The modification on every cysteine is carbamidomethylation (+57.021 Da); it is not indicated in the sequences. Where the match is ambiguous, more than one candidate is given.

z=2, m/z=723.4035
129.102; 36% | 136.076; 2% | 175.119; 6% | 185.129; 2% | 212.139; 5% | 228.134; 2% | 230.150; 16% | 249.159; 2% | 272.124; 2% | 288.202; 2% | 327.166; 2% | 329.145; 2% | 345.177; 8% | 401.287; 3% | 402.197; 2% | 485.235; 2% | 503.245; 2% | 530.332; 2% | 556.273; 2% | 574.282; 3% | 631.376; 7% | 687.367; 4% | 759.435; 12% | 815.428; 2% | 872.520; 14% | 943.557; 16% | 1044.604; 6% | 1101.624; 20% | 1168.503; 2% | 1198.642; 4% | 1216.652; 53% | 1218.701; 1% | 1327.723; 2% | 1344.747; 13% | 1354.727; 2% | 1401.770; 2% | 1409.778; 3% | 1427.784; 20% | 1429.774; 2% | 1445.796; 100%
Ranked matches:
  TKN(deam)GTALQTELIR: 0.99
Modified residues: deamidation on N3
Formula: C61H108N18O22
Theoretical neutral mass: 1444.7886 Da
Precursor mass error: +2.7 ppm
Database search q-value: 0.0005
Neutral mass: 1444.792 Da
Residues the ladder does not order: none
Peak assignments:
y1: 175.119
int. AL: 185.129
b2-H2O: 212.139
b2: 230.150
y2: 288.202
b3-H2O: 327.166
b3: 345.177
y3: 401.287
b4: 402.197
b5-H2O: 485.235
b5: 503.245
y4: 530.332
b6-H2O: 556.273
b6: 574.282
y5: 631.376
b7: 687.367
y6: 759.435
b8: 815.428
y7: 872.520
y8: 943.557
y9: 1044.604
y10: 1101.624
y11-H2O: 1198.642
y11: 1216.652
y12-NH3: 1327.723
y12: 1344.747
prec: 1445.796

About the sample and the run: The sample derives from Arabidopsis thaliana. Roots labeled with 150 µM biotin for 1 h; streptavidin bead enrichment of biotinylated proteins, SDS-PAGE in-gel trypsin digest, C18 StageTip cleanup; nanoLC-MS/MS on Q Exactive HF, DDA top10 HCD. Experimental condition: strain: Col-0; material: root; treatment: biotin 150 µM, 1 h; extract: streptavidin pull-down of biotinylated proteins. The protein sample was treated with trypsin for digestion. Data acquired on Q Exactive HF. Charge deconvolution was applied to those fragments whose charge was readable.